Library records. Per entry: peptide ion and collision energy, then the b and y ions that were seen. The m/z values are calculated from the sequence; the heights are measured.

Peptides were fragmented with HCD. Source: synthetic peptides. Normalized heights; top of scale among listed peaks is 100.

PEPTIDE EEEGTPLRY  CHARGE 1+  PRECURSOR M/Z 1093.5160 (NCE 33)
<peaks>
> 259.092[4] b2
> 338.182[7] y2
> 388.135[4] b3
> 451.266[4] y3
> 546.204[6] b5
> 548.319[26] y4
> 649.367[3] y5
> 706.388[100] y6
> 835.431[63] y7
> 912.442[52] b8
> 964.473[41] y8
</peaks>

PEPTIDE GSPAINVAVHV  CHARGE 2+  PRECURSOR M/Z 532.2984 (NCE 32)
<peaks>
> 145.061[6] b2
> 242.114[5] b3
> 255.145[53] y2
> 313.151[15] b4
> 354.214[11] y3
> 376.227[1] y7^2+
> 425.251[17] y4
> 426.235[4] b5
> 460.272[100] y9^2+
> 503.788[1] y10^2+
> 524.319[10] y5
> 638.362[31] y6
> 751.446[28] y7
> 822.483[18] y8
> 919.536[7] y9
</peaks>

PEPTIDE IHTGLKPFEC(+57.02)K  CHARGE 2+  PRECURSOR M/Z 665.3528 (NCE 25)
<peaks>
> 147.113[6] y1
> 251.150[81] b2
> 307.143[30] y2
> 352.198[19] b3
> 409.219[4] b4
> 436.186[4] y3
> 522.303[11] b5
> 540.281[17] y9^2+
> 592.300[13] b10^2+
> 608.811[57] y10^2+
> 650.398[11] b6
> 680.307[33] y5
> 808.402[13] y6
> 894.520[4] b8
> 921.486[4] y7
> 978.508[30] y8
> 1023.562[19] b9
> 1079.555[100] y9
> 1183.593[6] b10
> 1216.614[2] y10
</peaks>

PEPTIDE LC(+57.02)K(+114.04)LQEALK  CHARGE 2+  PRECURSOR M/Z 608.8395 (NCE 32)
<peaks>
> 147.113[41] y1
> 260.197[20] y2
> 274.122[34] b2
> 331.234[23] y3
> 460.277[26] y4
> 472.282[11] y7^2+
> 479.245[3] b7^2+
> 516.260[29] b3
> 552.298[100] y8^2+
> 588.335[39] y5
> 629.344[7] b4
> 701.419[78] y6
> 757.403[4] b5
> 943.557[87] y7
> 957.482[14] b7
> 1070.566[5] b8
> 1103.588[21] y8
</peaks>

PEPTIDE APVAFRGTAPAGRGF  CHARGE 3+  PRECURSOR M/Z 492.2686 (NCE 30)
<peaks>
> 166.086[3] y1
> 169.097[12] b2
> 268.166[4] b3
> 302.664[17] y6^2+
> 339.203[1] b4
> 400.724[3] b8^2+
> 436.230[3] y4
> 495.267[2] y10^2+
> 507.267[6] y5
> 568.802[12] y11^2+
> 604.320[100] y6
> 653.854[94] y13^2+
> 675.357[1] y7
> 702.381[23] y14^2+
> 800.441[4] b8
> 833.426[1] y9
> 871.478[4] b9
</peaks>

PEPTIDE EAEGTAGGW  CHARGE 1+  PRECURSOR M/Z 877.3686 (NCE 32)
<peaks>
> 201.087[100] b2
> 205.097[100] y1
> 262.119[96] y2
> 319.140[74] y3
> 330.130[20] b3
> 390.177[61] y4
> 488.199[35] b5
> 491.225[33] y5
> 548.246[30] y6
> 559.236[24] b6
</peaks>

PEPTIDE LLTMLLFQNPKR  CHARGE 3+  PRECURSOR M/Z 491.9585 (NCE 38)
<peaks>
> 175.119[47] y1
> 227.175[36] b2
> 303.214[3] y2
> 321.688[2] y5^2+
> 328.223[7] b3
> 395.222[23] y6^2+
> 400.267[35] y3
> 451.764[13] y7^2+
> 459.264[4] b4
> 508.306[10] y8^2+
> 514.310[36] y4
> 573.826[3] y9^2+
> 624.350[4] y10^2+
> 642.368[54] y5
> 789.437[100] y6
> 902.521[68] y7
> 1015.605[40] y8
> 1146.645[7] y9
</peaks>

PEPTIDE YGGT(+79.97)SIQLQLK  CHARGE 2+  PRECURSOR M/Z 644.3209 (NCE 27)
<peaks>
> 147.113[62] y1
> 221.092[54] b2
> 260.197[67] y2
> 278.114[42] b3
> 388.255[43] y3
> 459.128[17] b4
> 501.340[67] y4
> 534.278[7] y9^2+
> 562.789[11] y10^2+
> 629.398[100] y5
> 742.482[62] y6
> 787.302[10] b7
> 829.514[97] y7
> 1010.528[8] y8
> 1028.445[8] b9
> 1067.550[21] y9
> 1124.571[45] y10
> 1141.529[12] b10
</peaks>

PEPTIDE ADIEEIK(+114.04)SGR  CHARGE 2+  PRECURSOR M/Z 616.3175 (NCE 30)
<peaks>
> 175.119[12] y1
> 187.071[12] b2
> 232.140[13] y2
> 300.155[23] b3
> 319.172[41] y3
> 337.701[3] y5^2+
> 429.198[14] b4
> 466.743[7] y7^2+
> 523.285[21] y8^2+
> 558.241[20] b5
> 561.310[69] y4
> 580.799[9] y9^2+
> 671.325[7] b6
> 674.394[66] y5
> 803.437[99] y6
> 913.463[4] b7
> 932.480[100] y7
> 1045.564[16] y8
</peaks>